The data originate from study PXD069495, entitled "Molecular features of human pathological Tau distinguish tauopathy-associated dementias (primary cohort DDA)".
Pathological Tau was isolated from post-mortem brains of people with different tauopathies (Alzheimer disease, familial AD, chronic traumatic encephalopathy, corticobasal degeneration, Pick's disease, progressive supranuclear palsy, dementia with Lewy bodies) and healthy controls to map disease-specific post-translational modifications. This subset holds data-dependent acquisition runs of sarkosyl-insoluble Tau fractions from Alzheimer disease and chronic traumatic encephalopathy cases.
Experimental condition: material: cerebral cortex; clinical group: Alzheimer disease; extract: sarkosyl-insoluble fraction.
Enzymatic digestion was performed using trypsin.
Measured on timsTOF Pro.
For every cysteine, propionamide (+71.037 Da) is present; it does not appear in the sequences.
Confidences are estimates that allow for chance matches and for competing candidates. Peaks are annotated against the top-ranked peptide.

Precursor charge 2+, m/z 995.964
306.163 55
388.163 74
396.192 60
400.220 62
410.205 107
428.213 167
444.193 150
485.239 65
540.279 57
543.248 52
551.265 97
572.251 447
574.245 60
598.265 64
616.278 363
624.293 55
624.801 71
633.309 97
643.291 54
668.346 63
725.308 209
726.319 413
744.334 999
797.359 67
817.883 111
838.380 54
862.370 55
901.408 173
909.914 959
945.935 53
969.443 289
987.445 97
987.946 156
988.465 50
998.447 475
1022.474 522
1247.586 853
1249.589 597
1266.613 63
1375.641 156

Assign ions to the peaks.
{"y2 +MR": 306.163, "y5 +SSA": 551.265, "y6 +C": 725.308, "y7 +L": 838.380, "y9 +PS": 1022.474, "y11 +PQ": 1247.586, "y11^2": 624.293, "y12 +Q": 1375.641, "y15^2 +AGM": 817.883, "y17^2 +PS": 909.914, "b5": 428.213, "b6 +G": 485.239, "b7 +M": 616.278, "b8 +Q": 744.334, "b10 +PQ": 969.443, "b13 +PSL": 1266.613, "y17-NH3^2": 901.408, "b5-H2O": 410.205, "b7-H2O": 598.265, "b8-H2O": 726.319, "b13-NH3": 1249.589, "a5": 400.220, "p-NH3^2": 987.445, "int(AGMQ)": 388.163, "int(PSAGM)": 444.193, "int(PSAGMQ)": 572.251, "p-NH3^2+i": 987.946}

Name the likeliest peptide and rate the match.
TAPSAGMQPQPSLCSSAMR
How sure: 0.99

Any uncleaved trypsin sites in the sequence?
There are none.